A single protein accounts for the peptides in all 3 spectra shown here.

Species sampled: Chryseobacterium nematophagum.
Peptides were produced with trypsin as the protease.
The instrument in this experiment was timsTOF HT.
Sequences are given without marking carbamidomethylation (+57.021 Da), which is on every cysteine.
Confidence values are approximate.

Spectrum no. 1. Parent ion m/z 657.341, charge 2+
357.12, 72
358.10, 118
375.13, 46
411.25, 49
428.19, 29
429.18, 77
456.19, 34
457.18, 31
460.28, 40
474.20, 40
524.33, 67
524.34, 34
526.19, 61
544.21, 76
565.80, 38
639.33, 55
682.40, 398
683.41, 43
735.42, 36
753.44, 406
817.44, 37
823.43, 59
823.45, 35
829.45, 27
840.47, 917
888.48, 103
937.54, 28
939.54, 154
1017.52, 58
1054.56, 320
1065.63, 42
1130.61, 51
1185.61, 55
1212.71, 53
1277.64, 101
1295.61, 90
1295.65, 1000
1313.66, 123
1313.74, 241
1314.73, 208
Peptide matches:
1. QMDVSAGTIHVR (99%)
Fragment ions: 357.12 b3-H2O, 358.10 b3-NH3, 375.13 b3, 411.25 y3, 456.19 b4-H2O, 457.18 b4-NH3, 474.20 b4, 524.33 y4, 544.21 b5-NH3, 682.40 y6, 735.42 y7-H2O, 753.44 y7, 823.43 y8-NH3, 840.47 y8, 939.54 y9, 1054.56 y10, 1185.61 y11, 1313.66 prec
Likely also present: ALIEADIEGQKK [z=2] - 817.44 y7, 888.48 y8, 1017.52 y9, 1130.61 y10

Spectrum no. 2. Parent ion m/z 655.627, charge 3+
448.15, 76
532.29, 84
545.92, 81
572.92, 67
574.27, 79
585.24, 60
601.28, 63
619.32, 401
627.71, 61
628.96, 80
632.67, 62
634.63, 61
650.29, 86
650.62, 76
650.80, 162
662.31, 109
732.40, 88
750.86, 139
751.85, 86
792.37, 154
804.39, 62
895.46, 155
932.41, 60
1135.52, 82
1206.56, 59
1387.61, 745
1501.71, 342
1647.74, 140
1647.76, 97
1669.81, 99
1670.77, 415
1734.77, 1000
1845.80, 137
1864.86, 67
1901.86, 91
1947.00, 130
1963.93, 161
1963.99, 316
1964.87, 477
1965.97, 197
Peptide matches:
1. TESM[Oxidation]ISM[Oxidation]EEYLSDKNR (99%)
Fragment ions: 532.29 y4, 601.28 b6-CH4SO, 619.32 y5, 650.80 y10(2+), 732.40 y6, 750.86 y12(2+), 895.46 y7, 932.41 y15(2+), 1387.61 y11, 1647.74 y13, 1670.77 y14-CH4SO, 1734.77 y14, 1845.80 y15-H2O

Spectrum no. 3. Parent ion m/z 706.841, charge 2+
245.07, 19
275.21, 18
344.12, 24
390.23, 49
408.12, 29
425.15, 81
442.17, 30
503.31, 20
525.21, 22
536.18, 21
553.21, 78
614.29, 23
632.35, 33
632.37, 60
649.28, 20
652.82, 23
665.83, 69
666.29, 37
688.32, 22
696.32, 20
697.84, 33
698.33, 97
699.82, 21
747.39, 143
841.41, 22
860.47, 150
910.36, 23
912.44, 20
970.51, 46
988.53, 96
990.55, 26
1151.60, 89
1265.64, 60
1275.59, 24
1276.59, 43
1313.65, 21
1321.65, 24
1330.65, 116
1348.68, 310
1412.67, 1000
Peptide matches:
1. M[Oxidation]NYQLDEIDKK (99%)
Fragment ions: 275.21 y2, 390.23 y3, 408.12 b3-NH3, 425.15 b3, 503.31 y4, 525.21 a4, 536.18 b4-NH3, 553.21 b4, 632.37 y5, 649.28 b5-NH3, 666.29 b5, 697.84 prec-H2O(2+), 698.33 prec-NH3(2+), 747.39 y6, 860.47 y7, 910.36 b7, 970.51 y8-H2O, 988.53 y8, 1151.60 y9, 1265.64 y10, 1412.67 prec

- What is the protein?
  AsnC family transcriptional regulator (D1631_15395, A0A3M7TJD9).

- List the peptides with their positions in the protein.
  MNYQLDEIDKK (1-11), QMDVSAGTIHVR (30-41), TESMISMEEYLSDKNR (134-149).

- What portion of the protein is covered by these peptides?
  25% of the protein: 39 of 156 residues.